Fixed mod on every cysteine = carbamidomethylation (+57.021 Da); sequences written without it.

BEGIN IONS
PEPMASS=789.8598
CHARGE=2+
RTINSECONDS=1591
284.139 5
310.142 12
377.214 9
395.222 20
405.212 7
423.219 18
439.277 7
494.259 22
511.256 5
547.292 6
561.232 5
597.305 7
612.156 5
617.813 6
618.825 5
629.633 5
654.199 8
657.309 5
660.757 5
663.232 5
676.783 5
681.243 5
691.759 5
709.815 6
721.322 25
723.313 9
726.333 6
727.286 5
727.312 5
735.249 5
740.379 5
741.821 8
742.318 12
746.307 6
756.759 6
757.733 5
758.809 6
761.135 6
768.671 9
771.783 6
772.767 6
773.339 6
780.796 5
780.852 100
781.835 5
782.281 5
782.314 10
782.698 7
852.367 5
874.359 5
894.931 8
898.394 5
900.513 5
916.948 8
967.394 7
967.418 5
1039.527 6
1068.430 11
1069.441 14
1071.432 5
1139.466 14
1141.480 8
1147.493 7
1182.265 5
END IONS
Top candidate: QPTLATDMGTMQER
P(correct): 0.90
Modified residues: none | Molecular formula: C63H107N19O24S2 | Calculated mass: 1577.7178 Da | Precursor mass error: -8.1 ppm | Share of listed intensity explained: 43% | Backbone bonds with an ion: 6 of 13
Assigned peaks:
| m/z | ion |
|---|---|
| 780.852 | p-H2O 2+ |
| 721.322 | y6 |
| 494.259 | b5-NH3 |
| 423.219 | b4-NH3 |
| 1069.441 | y9 iso1 |
| 1139.466 | y10 |
| 310.142 | b3-NH3 |
| 1068.430 | y9 |
| 967.394 | y8 |
| 1147.493 | b11 |
| 852.367 | y7 |
| 561.232 | y10-H2O 2+ |
| 898.394 | b9-NH3 |

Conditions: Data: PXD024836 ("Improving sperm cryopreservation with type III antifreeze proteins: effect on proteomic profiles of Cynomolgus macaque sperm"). Sample conditions: organism: Macaca fascicularis; material: sperm. Proteins were proteolysed with trypsin. Data were collected on timsTOF Pro.